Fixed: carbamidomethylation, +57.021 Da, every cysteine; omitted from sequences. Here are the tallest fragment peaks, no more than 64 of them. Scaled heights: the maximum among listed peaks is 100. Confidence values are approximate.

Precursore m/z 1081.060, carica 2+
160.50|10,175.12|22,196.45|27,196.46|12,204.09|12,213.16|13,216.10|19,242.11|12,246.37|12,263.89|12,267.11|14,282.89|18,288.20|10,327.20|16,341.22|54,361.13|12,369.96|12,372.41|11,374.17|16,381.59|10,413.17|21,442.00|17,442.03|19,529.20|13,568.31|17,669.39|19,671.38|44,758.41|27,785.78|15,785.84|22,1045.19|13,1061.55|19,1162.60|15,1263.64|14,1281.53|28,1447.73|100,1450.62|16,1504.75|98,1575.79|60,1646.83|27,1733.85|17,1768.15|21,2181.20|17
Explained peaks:
y1 175.12
b2 213.16
int(NT) 216.10
int(GPS) 242.11
y2 288.20
b3 327.20
int(NTSA) 374.17
b6-H2O 568.31
y6 671.38
y7 758.41
y10 1061.55
y11 1162.60
y12 1263.64
y14 1447.73
y15 1504.75
y16 1575.79
y17 1646.83
y18 1733.85
Peptide matches:
- VINTSAAGPSTTTTTSPSQAIR (99%)
PTMs: none
Calculated monoisotopic mass: 2160.1022 Da
Share of listed intensity explained: 55%
Bonds covered: 14 of 21
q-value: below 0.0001
Source protein: Chromodomain-helicase-DNA-binding protein 8 (CHD8, A0A671XYC6)
Taxon: Sparus aurata
Measured neutral mass: 2160.105 Da

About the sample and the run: The sample was taken from Sparus aurata. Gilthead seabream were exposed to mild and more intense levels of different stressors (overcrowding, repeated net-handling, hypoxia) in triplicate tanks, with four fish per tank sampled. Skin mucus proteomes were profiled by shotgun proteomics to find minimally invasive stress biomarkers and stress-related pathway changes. Recorded for this sample: material: skin mucus; treatment: hypoxia. Protease for the digest: trypsin. MS instrument: Q Exactive.